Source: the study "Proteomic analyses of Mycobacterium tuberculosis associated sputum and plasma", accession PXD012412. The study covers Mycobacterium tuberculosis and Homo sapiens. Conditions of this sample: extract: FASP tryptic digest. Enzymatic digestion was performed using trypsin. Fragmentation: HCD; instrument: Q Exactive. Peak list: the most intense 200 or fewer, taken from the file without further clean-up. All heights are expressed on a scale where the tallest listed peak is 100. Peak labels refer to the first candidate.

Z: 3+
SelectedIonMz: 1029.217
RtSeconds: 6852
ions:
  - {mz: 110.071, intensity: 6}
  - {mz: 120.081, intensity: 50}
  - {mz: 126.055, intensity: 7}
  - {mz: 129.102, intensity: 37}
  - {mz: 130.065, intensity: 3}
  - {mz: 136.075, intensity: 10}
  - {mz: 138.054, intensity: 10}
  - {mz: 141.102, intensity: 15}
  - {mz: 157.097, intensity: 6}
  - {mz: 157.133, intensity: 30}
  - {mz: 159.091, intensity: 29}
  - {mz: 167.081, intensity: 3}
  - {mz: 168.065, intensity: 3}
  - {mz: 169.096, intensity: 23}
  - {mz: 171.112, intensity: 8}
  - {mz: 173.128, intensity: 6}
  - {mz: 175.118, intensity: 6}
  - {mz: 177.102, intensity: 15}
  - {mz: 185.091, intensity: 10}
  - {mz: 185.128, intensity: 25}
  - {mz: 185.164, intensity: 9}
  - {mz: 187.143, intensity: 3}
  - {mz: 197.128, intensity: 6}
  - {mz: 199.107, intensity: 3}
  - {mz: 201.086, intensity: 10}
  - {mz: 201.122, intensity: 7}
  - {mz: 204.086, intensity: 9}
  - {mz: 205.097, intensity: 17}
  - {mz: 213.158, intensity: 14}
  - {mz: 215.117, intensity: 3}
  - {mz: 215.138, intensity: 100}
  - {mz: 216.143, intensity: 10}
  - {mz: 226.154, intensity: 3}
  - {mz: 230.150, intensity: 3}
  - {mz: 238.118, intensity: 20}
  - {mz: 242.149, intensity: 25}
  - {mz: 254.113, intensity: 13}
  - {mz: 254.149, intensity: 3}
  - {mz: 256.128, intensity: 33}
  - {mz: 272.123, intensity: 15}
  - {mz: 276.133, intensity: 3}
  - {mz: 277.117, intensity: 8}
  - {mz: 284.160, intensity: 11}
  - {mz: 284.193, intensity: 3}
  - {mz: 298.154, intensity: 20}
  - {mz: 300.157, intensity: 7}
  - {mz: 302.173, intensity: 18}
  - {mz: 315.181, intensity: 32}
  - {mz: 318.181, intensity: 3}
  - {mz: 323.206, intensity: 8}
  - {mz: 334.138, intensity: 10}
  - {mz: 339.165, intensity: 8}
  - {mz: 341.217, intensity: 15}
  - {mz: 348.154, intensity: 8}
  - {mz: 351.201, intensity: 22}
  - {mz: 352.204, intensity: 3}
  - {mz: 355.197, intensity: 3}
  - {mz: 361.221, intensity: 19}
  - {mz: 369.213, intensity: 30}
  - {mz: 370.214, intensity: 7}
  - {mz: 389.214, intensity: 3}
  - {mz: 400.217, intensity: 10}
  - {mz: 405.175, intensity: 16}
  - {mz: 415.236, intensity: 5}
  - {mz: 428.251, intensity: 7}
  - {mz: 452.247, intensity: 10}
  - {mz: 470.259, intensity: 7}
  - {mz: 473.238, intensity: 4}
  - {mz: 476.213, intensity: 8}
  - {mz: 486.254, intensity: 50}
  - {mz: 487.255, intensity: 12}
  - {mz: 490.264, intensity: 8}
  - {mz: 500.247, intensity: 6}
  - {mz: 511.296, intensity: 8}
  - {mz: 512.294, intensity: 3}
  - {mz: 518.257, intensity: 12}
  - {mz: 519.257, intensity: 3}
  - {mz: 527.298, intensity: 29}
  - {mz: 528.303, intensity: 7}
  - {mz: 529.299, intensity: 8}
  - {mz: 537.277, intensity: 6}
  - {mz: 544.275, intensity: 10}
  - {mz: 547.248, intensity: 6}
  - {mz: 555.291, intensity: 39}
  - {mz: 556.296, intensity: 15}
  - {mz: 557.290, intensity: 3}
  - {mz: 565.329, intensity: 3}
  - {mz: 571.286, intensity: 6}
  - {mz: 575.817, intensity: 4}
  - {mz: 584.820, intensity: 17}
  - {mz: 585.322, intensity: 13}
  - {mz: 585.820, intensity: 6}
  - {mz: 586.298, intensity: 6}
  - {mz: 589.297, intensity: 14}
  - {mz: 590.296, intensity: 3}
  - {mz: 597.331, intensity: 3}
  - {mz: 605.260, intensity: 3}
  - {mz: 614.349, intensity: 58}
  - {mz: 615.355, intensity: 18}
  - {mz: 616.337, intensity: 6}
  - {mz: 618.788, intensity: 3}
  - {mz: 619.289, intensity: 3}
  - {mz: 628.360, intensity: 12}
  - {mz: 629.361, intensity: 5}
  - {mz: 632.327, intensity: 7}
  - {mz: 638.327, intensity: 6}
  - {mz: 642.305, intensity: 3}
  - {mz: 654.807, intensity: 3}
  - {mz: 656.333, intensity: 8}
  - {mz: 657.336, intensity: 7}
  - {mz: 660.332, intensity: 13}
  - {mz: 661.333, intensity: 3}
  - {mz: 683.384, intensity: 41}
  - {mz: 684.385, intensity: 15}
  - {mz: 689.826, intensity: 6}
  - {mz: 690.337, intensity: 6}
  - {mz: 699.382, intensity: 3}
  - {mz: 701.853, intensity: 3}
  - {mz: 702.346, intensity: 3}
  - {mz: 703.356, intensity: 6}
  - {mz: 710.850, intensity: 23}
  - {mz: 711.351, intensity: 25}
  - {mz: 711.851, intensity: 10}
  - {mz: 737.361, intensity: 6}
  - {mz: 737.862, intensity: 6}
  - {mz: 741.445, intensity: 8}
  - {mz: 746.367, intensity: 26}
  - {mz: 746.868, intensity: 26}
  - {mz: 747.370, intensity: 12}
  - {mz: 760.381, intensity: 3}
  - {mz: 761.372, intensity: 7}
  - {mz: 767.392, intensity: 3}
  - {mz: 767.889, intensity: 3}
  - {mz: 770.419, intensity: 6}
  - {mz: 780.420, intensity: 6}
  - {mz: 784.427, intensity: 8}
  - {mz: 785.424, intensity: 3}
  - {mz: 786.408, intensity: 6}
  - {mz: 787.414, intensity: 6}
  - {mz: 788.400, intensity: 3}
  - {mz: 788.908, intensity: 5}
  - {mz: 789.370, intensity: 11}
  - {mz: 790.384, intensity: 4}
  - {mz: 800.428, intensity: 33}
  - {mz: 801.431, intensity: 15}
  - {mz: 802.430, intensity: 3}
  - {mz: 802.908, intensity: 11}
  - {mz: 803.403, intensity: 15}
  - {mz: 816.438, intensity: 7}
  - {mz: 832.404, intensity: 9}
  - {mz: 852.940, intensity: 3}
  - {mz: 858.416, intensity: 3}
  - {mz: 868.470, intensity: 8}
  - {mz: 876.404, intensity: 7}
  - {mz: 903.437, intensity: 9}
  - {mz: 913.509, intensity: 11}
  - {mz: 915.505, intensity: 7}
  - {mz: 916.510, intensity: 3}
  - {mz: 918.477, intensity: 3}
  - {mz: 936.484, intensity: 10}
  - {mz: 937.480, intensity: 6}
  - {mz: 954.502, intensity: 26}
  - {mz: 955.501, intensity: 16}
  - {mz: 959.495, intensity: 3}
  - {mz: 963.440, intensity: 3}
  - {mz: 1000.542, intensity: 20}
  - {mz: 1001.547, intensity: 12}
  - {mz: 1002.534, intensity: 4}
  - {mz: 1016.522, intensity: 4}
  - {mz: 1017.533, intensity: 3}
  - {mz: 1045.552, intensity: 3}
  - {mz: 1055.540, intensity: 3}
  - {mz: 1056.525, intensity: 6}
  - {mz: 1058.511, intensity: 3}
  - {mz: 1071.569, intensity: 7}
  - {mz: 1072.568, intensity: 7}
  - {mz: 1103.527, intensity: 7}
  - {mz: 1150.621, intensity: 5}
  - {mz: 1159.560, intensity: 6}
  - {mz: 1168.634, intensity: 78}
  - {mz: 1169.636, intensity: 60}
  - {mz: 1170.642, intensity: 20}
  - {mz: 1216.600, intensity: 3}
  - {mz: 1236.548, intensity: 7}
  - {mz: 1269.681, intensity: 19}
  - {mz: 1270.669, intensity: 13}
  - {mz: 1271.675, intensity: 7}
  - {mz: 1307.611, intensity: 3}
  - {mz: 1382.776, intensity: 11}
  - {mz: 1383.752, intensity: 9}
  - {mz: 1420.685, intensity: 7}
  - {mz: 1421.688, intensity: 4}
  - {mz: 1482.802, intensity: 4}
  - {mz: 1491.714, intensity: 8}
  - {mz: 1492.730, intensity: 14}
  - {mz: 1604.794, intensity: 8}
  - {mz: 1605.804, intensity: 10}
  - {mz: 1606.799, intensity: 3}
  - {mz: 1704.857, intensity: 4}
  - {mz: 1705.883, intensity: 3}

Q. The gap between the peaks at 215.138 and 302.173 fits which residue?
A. Gap of 87.035 observed, consistent with residue mass 87.032 for serine (S).

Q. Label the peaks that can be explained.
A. y2 (215.138); y3 (302.173); y5 (486.254); y6 (614.349); y7 (800.428); y8 (913.509); y9 (1000.542); y10 (1071.569); y11 (1168.634); y11++ (584.820); y12 (1269.681); y13 (1382.776); b2 (185.128); b3 (242.149); b4 (389.214); b5 (518.257); b6 (589.297); b7 (660.332); b8 (789.370); b9 (876.404); b10 (963.440); b14 (1420.685); b14++ (710.850); b15 (1491.714); b15++ (746.367); b16 (1604.794); b16++ (802.908); b19++ (959.495); y2-H2O (197.128); y3-H2O (284.160); y6-NH3 (597.331); y10-H2O++ (527.298); y11-H2O (1150.621); y11-H2O++ (575.817); b5-H2O (500.247); b6-H2O (571.286); b11-H2O (1058.511); b12-H2O (1159.560); b14-H2O++ (701.853); b14-NH3++ (702.346); b15-H2O++ (737.361); b15-NH3++ (737.862); b27-H2O++ (1383.752); a2 (157.133); a4 (361.221); a5 (490.264); int(PA-CO) (141.102); int(PS-CO) (157.097); int(PS-H2O) (167.081); int(PA) (169.096); int(LG) (171.112); int(SL-CO) (173.128); int(GF-CO) (177.102); int(PS) (185.091); int(LV-CO) (185.164); int(TP) (199.107); int(EA) (201.086); int(SL) (201.122); int(GF) (205.097); int(LV) (213.158); int(KP) (226.154); int(TK) (230.150); int(PAS-H2O) (238.118); int(EAA-H2O) (254.113); int(PAS) (256.128); int(EAA) (272.123); int(FE) (277.117); int(ALV) (284.193); int(WK) (315.181); int(LGF) (318.181); int(GFE) (334.138); int(FEA) (348.154); int(PASL) (369.213); int(KPSS) (400.217); int(GFEA) (405.175); int(KDAL) (428.251); int(PASLW) (555.291); int(PASLWK) (683.384); imm. F (120.081); imm. W (159.091); y2 isotope (216.143); int(PASL) isotope (370.214); y5 isotope (487.255); b5 isotope (519.257); int(PASLW) isotope (556.296); y11++ isotope (585.322); y11++ 2nd isotope (585.820); b6 isotope (590.296); y6 isotope (615.355); b7 isotope (661.333); int(PASLWK) isotope (684.385); b14++ isotope (711.351); b14++ 2nd isotope (711.851); b15++ isotope (746.868); b15++ 2nd isotope (747.370); y7 isotope (801.431); y7 2nd isotope (802.430); b16++ isotope (803.403); y9 isotope (1001.547); y10 isotope (1072.568); y11 isotope (1169.636); y11 2nd isotope (1170.642); b14 isotope (1421.688); b15 isotope (1492.730); b16 isotope (1605.804); b16 2nd isotope (1606.799)

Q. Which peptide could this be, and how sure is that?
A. ALGFEAAESSLTKDALVLTPASLWKPSSPV
Reliability: 0.99
Other contenders: none found

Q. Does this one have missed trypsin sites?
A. Missed sites: 1, after K13.

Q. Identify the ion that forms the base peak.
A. m/z 215.138 is identified as y2, representing the last 2 residues (PV), charge 1+.

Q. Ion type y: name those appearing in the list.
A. y2, y3, y5, y6, y7, y8, y9, y10, y11, y12 and y13.